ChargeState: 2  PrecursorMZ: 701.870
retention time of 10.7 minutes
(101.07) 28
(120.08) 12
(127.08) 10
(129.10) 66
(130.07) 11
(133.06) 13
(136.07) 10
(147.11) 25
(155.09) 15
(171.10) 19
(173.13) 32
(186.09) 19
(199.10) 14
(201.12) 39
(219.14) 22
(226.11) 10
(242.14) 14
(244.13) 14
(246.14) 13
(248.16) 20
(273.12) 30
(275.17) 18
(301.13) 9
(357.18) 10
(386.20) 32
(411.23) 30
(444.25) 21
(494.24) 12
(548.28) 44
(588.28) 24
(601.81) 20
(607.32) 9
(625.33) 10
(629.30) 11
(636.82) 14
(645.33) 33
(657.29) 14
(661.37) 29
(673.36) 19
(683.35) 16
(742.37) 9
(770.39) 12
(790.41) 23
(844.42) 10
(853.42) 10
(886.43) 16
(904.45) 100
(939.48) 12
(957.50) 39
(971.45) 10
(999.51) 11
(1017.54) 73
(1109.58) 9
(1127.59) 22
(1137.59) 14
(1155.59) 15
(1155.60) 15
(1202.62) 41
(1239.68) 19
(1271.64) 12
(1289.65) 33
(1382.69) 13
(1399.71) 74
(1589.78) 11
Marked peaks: 248.16 is y(2)+ +TK, 411.23 is y(3)+ +Y, 548.28 is y(4)+ +H, 661.37 is y(5)+ +L, 790.41 is y(6)+ +E, 904.45 is y(7)+ +N, 1017.54 is y(8)+ +I, 1202.62 is y(10)+ +GQ, 601.81 is y(10)++, 1289.65 is y(11)+ +S, 645.33 is y(11)++, 201.12 is b(2)+ +IS, 386.20 is b(4)+ +GQ, 742.37 is b(7)+ +INE, 886.43 is y(7)-H2O+, 1127.59 is y(9)-H2O+, 1271.64 is y(11)-H2O+, 636.82 is y(11)-NH3++, 173.13 is a(2)+, 186.09 is internal GQ, 273.12 is internal SGQ, 301.13 is internal HY, 494.24 is internal NELH
Candidates, best first: {"ISGQINELHYTK": "98%"}
Mods: none; Chemical formula: C62H99N17O20; Matched intensity: 49%; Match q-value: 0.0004; Precursor neutral mass: 1401.725 Da; Residues the ladder does not order: G3-Q4, T11-K12

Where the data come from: Protease for the digest: trypsin.